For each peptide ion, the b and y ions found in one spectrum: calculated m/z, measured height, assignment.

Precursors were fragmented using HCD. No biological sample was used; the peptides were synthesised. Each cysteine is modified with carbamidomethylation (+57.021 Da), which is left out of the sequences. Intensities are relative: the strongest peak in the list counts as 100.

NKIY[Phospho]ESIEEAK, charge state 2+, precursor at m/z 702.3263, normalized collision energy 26
147.11 ... 19 (y(1))
218.15 ... 45 (y(2))
243.15 ... 49 (b(2))
347.19 ... 15 (y(3))
356.23 ... 42 (b(3))
476.24 ... 18 (y(4))
529.23 ... 5 (b(8)²⁺)
581.26 ... 7 (y(9)²⁺)
589.32 ... 2 (y(5))
593.76 ... 7 (b(9)²⁺)
599.26 ... 7 (b(4))
645.30 ... 45 (y(10)²⁺)
728.30 ... 10 (b(5))
805.39 ... 14 (y(7))
815.33 ... 6 (b(6))
928.42 ... 11 (b(7))
1048.42 ... 78 (y(8))
1057.46 ... 14 (b(8))
1161.51 ... 100 (y(9))
1186.50 ... 25 (b(9))
1257.54 ... 14 (b(10))

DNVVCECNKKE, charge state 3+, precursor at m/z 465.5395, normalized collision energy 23
148.06 ... 2 (y(1))
230.08 ... 35 (b(2))
276.16 ... 1 (y(2))
329.15 ... 9 (b(3))
404.19 ... 3 (y(6)²⁺)
484.20 ... 100 (y(7)²⁺)
533.74 ... 97 (y(8)²⁺)
583.27 ... 62 (y(9)²⁺)
640.29 ... 2 (y(10)²⁺)
807.37 ... 1 (y(6))
967.40 ... 2 (y(7))

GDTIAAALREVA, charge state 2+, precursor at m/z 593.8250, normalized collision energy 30
173.06 ... 2 (b(2))
189.12 ... 4 (y(2))
274.10 ... 38 (b(3))
387.19 ... 8 (b(4))
458.22 ... 6 (b(5))
474.27 ... 12 (y(4))
565.31 ... 6 (y(11)²⁺)
587.35 ... 18 (y(5))
658.39 ... 35 (y(6))
713.38 ... 3 (b(8))
729.43 ... 62 (y(7))
800.46 ... 100 (y(8))
869.48 ... 6 (b(9))
913.55 ... 9 (y(9))
998.53 ... 19 (b(10))

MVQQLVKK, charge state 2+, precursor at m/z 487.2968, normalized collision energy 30
147.11 ... 78 (y(1))
231.12 ... 39 (b(2))
275.21 ... 24 (y(2))
359.17 ... 9 (b(3))
372.24 ... 14 (y(6)²⁺)
374.28 ... 13 (y(3))
421.78 ... 31 (y(7)²⁺)
600.32 ... 17 (b(5))
615.42 ... 25 (y(5))
699.39 ... 5 (b(6))
743.48 ... 100 (y(6))
827.48 ... 25 (b(7))
842.55 ... 32 (y(7))

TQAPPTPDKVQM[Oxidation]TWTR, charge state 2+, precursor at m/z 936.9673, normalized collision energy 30
175.12 ... 1 (y(1))
230.11 ... 7 (b(2))
301.15 ... 6 (b(3))
596.30 ... 1 (b(6))
738.37 ... 3 (y(12)²⁺)
786.90 ... 100 (y(13)²⁺)
822.41 ... 22 (y(14)²⁺)
936.48 ... 22 (b(9))
937.46 ... 33 (y(7))
1065.55 ... 3 (y(8))
1277.63 ... 9 (y(10))
1475.73 ... 5 (y(12))
1572.78 ... 5 (y(13))

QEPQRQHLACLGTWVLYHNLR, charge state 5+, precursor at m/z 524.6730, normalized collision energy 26
175.12 ... 13 (y(1))
258.11 ... 15 (b(2))
270.16 ... 20 (y(4)²⁺)
351.69 ... 22 (y(5)²⁺)
363.52 ... 4 (b(9)³⁺)
367.54 ... 5 (y(8)³⁺)
401.22 ... 6 (y(9)³⁺)
402.25 ... 32 (y(3))
408.23 ... 50 (y(6)²⁺)
416.87 ... 22 (b(10)³⁺)
452.72 ... 15 (b(7)²⁺)
457.76 ... 76 (y(7)²⁺)
509.26 ... 17 (b(8)²⁺)
511.27 ... 5 (y(12)³⁺)
539.30 ... 69 (y(4))
544.78 ... 38 (b(9)²⁺)
550.80 ... 87 (y(8)²⁺)
601.33 ... 45 (y(9)²⁺)
624.80 ... 84 (b(10)²⁺)
629.84 ... 83 (y(10)²⁺)
681.34 ... 5 (b(11)²⁺)
686.38 ... 25 (y(11)²⁺)
702.37 ... 100 (y(5))
709.85 ... 31 (b(12)²⁺)
760.38 ... 16 (b(13)²⁺)
766.40 ... 25 (y(12)²⁺)
815.45 ... 72 (y(6))
914.52 ... 25 (y(7))

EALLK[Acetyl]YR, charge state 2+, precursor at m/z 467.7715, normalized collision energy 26
175.12 ... 8 (y(1))
201.09 ... 22 (b(2))
311.19 ... 18 (y(4)²⁺)
314.17 ... 8 (b(3))
338.18 ... 51 (y(2))
367.73 ... 20 (y(5)²⁺)
508.29 ... 100 (y(3))
621.37 ... 75 (y(4))
734.46 ... 32 (y(5))
805.49 ... 4 (y(6))

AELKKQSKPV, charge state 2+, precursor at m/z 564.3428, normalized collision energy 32
201.09 ... 19 (b(2))
215.14 ... 100 (y(2))
314.17 ... 4 (b(3))
343.23 ... 1 (y(3))
407.76 ... 3 (y(7)²⁺)
430.27 ... 3 (y(4))
442.27 ... 2 (b(4))
457.28 ... 13 (b(8)²⁺)
464.30 ... 18 (y(8)²⁺)
505.80 ... 7 (b(9)²⁺)
528.82 ... 4 (y(9)²⁺)
558.32 ... 2 (y(5))
570.36 ... 7 (b(5))
686.42 ... 12 (y(6))
698.42 ... 14 (b(6))
785.45 ... 10 (b(7))
814.51 ... 6 (y(7))
913.55 ... 29 (b(8))
927.60 ... 4 (y(8))

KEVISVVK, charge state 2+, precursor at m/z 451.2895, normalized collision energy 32
147.11 ... 12 (y(1))
246.18 ... 100 (y(2))
258.14 ... 19 (b(2))
345.25 ... 23 (y(3))
357.21 ... 12 (b(3))
470.30 ... 8 (b(4))
545.37 ... 4 (y(5))
557.33 ... 65 (b(5))
644.43 ... 38 (y(6))
656.40 ... 81 (b(6))
755.47 ... 8 (b(7))
773.48 ... 42 (y(7))

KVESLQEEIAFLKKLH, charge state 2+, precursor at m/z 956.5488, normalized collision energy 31
156.08 ... 100 (y(1))
269.16 ... 33 (y(2))
357.21 ... 9 (b(3))
397.26 ... 20 (y(3))
525.35 ... 10 (y(4))
557.33 ... 9 (b(5))
638.43 ... 8 (y(5))
785.50 ... 11 (y(6))
814.43 ... 5 (b(7))
822.47 ... 19 (b(14)²⁺)
842.97 ... 10 (y(14)²⁺)
856.54 ... 13 (y(7))
879.01 ... 46 (b(15)²⁺)
892.50 ... 6 (y(15)²⁺)
943.47 ... 10 (b(8))
1056.56 ... 11 (b(9))
1127.59 ... 15 (b(10))
1227.71 ... 7 (y(10))
1274.66 ... 13 (b(11))
1355.77 ... 10 (y(11))
1387.75 ... 14 (b(12))
1555.88 ... 8 (y(13))
1757.02 ... 7 (b(15))

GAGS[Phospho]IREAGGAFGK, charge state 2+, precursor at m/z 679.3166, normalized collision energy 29
129.07 ... 4 (b(2))
147.11 ... 38 (y(1))
186.09 ... 3 (b(3))
204.13 ... 100 (y(2))
351.20 ... 50 (y(3))
353.09 ... 1 (b(4))
422.24 ... 8 (y(4))
446.74 ... 6 (y(9)²⁺)
479.26 ... 6 (y(5))
503.28 ... 40 (y(10)²⁺)
504.22 ... 2 (b(11)²⁺)
536.28 ... 12 (y(6))
586.78 ... 5 (y(11)²⁺)
607.32 ... 17 (y(7))
650.81 ... 4 (y(13)²⁺)
736.36 ... 7 (y(8))
751.31 ... 2 (b(7))
822.35 ... 4 (b(8))
879.37 ... 2 (b(9))
892.46 ... 10 (y(9))
936.39 ... 2 (b(10))
1005.55 ... 5 (y(10))
1007.43 ... 15 (b(11))
1154.50 ... 9 (b(12))
1211.52 ... 5 (b(13))

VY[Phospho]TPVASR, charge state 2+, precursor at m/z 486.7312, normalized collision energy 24
175.12 ... 3 (y(1))
262.15 ... 6 (y(2))
265.16 ... 3 (y(5)²⁺)
315.68 ... 7 (y(6)²⁺)
333.19 ... 19 (y(3))
343.11 ... 80 (b(2))
432.26 ... 5 (y(4))
444.15 ... 56 (b(3))
529.31 ... 100 (y(5))
541.21 ... 1 (b(4))
630.36 ... 80 (y(6))
640.27 ... 6 (b(5))
711.31 ... 2 (b(6))
873.39 ... 26 (y(7))

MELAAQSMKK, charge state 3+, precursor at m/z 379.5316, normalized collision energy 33
147.11 ... 70 (y(1))
261.09 ... 57 (b(2))
275.21 ... 67 (y(2))
311.17 ... 5 (y(5)²⁺)
346.69 ... 20 (y(6)²⁺)
374.17 ... 24 (b(3))
382.21 ... 23 (y(7)²⁺)
406.25 ... 23 (y(3))
438.75 ... 6 (y(8)²⁺)
445.21 ... 12 (b(4))
493.28 ... 75 (y(4))
516.25 ... 3 (b(5))
621.34 ... 43 (y(5))
692.38 ... 95 (y(6))
763.41 ... 100 (y(7))
876.50 ... 4 (y(8))